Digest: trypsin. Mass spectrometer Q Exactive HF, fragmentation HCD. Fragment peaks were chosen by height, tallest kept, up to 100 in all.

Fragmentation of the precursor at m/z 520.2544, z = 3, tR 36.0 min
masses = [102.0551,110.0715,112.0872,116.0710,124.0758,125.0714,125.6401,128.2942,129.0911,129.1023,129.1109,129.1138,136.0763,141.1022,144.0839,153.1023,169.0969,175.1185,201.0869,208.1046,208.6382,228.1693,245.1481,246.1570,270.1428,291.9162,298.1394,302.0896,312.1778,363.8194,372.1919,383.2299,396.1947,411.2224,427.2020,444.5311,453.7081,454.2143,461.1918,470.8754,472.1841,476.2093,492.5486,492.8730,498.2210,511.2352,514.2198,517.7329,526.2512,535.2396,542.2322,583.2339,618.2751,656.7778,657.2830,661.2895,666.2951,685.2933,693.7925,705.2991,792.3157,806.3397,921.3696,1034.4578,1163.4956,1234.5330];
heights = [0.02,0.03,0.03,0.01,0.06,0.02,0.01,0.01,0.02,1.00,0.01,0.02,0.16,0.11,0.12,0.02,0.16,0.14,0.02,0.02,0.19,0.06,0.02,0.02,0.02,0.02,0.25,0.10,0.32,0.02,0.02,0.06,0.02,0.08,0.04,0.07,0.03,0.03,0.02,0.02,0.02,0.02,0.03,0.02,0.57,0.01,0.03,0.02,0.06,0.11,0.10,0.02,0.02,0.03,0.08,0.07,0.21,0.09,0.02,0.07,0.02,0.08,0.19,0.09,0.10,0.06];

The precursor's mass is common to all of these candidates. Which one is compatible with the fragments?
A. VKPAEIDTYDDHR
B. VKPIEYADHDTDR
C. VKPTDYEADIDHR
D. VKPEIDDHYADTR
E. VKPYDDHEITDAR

Which one? A, VKPAEIDTYDDHR.

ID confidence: confident
Fragment annotation: y1 175.1185 | y2 312.1778 | y3 427.2020 | y4 542.2322 | y5 705.2991 | y6 806.3397 | y7 921.3696 | y7++ 461.1918 | y8 1034.4578 | y8++ 517.7329 | y9 1163.4956 | y10 1234.5330 | y11++ 666.2951 | y11+++ 444.5311 | b2 228.1693 | y11-H2O++ 657.2830 | internal-PAE 298.1394 | internal-PAEI 411.2224 | internal-PAEID 526.2512 | E immonium 102.0551 | H immonium 110.0715 | R-NH3 immonium 112.0872 | R immonium 129.1138 | Y immonium 136.0763